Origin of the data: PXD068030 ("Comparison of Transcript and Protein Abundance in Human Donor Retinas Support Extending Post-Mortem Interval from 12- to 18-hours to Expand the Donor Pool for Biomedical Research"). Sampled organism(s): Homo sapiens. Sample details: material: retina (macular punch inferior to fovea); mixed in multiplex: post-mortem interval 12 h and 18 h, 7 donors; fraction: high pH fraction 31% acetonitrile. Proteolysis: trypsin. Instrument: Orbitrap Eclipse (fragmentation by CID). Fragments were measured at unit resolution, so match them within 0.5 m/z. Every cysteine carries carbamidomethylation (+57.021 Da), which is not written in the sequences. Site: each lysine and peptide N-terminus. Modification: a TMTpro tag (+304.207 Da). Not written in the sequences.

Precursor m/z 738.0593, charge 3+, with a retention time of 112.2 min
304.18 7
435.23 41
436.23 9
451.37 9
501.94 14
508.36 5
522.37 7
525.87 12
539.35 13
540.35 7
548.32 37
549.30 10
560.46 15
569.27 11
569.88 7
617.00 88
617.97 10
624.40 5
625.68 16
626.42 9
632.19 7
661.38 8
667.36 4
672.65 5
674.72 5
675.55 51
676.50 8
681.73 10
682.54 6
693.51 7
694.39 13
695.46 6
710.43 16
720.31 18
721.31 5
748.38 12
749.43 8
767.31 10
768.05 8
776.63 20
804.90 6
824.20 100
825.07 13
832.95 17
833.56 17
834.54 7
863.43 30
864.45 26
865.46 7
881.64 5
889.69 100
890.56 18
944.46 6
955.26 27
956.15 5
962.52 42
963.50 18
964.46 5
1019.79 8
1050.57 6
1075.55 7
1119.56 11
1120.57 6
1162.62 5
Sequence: AYPLDWSIVDSILMER
ID confidence: 99%
Molecular formula: C95[13C]7H159N21[15N]2O29S
Monoisotopic mass: 2211.1570 Da
Mass error: -0.4 ppm
Backbone bonds with an ion: 11 of 15
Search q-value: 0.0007
Source protein: RNA-binding protein 25 (RBM25, P49756)
Protein's organism: Homo sapiens
Measured neutral mass: 2211.156 Da
Specificity: one end was not made by the enzyme
Fragment assignments:
304.18 7 y2
435.23 41 y3
436.23 9 y3 isotope
451.37 9 ?
501.94 14 ?
508.36 5 ?
522.37 7 ?
525.87 12 b6 2+
539.35 13 b2
540.35 7 ?
548.32 37 y4
549.30 10 y4 isotope
560.46 15 ?
569.27 11 b7 2+
569.88 7 ?
617.00 88 b8-H2O 2+
617.97 10 ?
624.40 5 ?
625.68 16 ?
626.42 9 ?
632.19 7 ?
661.38 8 y5
667.36 4 ?
672.65 5 ?
674.72 5 ?
675.55 51 b9 2+
676.50 8 ?
681.73 10 ?
682.54 6 ?
693.51 7 ?
694.39 13 ?
695.46 6 ?
710.43 16 ?
720.31 18 ?
721.31 5 ?
748.38 12 y6
749.43 8 ?
767.31 10 ?
768.05 8 ?
776.63 20 b11 2+
804.90 6 ?
824.20 100 b12-H2O 2+
825.07 13 ?
832.95 17 b12 2+
833.56 17 ?
834.54 7 ?
863.43 30 y7
864.45 26 ?
865.46 7 ?
881.64 5 ?
889.69 100 b13 2+
890.56 18 ?
944.46 6 y8-H2O
955.26 27 b14 2+
956.15 5 ?
962.52 42 y8
963.50 18 y8 isotope
964.46 5 ?
1019.79 8 b15 2+
1050.57 6 b6
1075.55 7 y9
1119.56 11 b7-H2O
1120.57 6 b7-H2O isotope
1162.62 5 y10